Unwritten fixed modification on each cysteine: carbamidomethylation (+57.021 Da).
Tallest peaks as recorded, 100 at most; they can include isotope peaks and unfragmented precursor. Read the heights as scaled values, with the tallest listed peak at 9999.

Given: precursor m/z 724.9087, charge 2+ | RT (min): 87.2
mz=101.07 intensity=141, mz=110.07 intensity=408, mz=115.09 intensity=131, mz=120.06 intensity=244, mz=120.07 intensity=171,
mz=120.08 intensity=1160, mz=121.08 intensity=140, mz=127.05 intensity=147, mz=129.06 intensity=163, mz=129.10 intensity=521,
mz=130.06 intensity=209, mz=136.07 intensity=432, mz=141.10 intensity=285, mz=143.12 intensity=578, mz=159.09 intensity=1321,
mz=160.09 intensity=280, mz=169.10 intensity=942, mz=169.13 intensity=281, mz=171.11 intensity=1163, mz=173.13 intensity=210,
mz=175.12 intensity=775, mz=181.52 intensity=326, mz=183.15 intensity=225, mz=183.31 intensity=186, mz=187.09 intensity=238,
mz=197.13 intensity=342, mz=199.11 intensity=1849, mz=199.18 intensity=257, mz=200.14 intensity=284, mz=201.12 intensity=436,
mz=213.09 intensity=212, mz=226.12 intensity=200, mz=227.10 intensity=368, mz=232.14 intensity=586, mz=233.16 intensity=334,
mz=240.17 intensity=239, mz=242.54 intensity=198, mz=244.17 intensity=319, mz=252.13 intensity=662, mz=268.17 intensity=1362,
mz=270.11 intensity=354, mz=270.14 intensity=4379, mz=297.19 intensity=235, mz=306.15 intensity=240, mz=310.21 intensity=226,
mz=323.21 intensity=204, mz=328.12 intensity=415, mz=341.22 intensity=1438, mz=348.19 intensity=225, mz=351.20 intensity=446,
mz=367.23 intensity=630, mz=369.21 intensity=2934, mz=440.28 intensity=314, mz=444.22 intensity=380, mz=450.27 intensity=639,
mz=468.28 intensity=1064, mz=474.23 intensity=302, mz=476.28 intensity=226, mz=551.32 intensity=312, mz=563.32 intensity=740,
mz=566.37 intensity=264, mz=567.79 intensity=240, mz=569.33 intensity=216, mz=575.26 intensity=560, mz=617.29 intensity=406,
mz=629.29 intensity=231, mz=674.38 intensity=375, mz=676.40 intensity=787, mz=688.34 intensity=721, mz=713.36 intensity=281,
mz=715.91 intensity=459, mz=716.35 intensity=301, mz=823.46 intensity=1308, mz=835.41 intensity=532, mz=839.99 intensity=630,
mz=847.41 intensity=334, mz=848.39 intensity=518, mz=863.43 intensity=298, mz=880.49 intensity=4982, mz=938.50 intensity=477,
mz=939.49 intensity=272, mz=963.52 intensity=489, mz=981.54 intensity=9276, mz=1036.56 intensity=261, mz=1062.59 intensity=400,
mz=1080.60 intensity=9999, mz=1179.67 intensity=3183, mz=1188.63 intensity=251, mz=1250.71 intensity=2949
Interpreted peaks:
- immonium F, 120.08
- immonium F+i, 121.08
- internal-PA-CO, 141.10
- internal-PA, 169.10
- a2, 171.11
- internal-VT-CO, 173.13
- y1, 175.12
- b2, 199.11
- internal-VT, 201.12
- b3-H2O, 252.13
- internal-PAV, 268.17
- b3, 270.14
- a4, 341.22
- b4-H2O, 351.20
- internal-PAVV, 367.23
- b4, 369.21
- a5, 440.28
- b5-H2O, 450.27
- b5, 468.28
- y4, 476.28
- b6-H2O, 551.32
- y5, 563.32
- b6, 569.33
- y13^2, 674.38
- y6, 676.40
- precursor-H2O^2, 715.91
- y7, 823.46
- y8, 880.49
- y9-H2O, 963.52
- y9, 981.54
- y10-H2O, 1062.59
- y10, 1080.60
- y11, 1179.67
- y12, 1250.71
Peptide: TPAVVTGFLSSTLR
Chance of being right: 99%
PTMs: none | Molecular formula: C65H109N17O20 | Monoisotopic mass: 1447.8035 Da | Precursor mass error: -0.4 ppm | Matched intensity: 75% | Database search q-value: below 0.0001 | Taxon: Toxoplasma gondii | Neutral mass: 1447.803 Da

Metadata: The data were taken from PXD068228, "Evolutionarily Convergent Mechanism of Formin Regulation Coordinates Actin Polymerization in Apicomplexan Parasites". The biological source of the sample is Toxoplasma gondii ME49. The sample: strain: ME49; extract: in-gel tryptic digest. Digested with trypsin. Instrument of acquisition: Orbitrap Eclipse.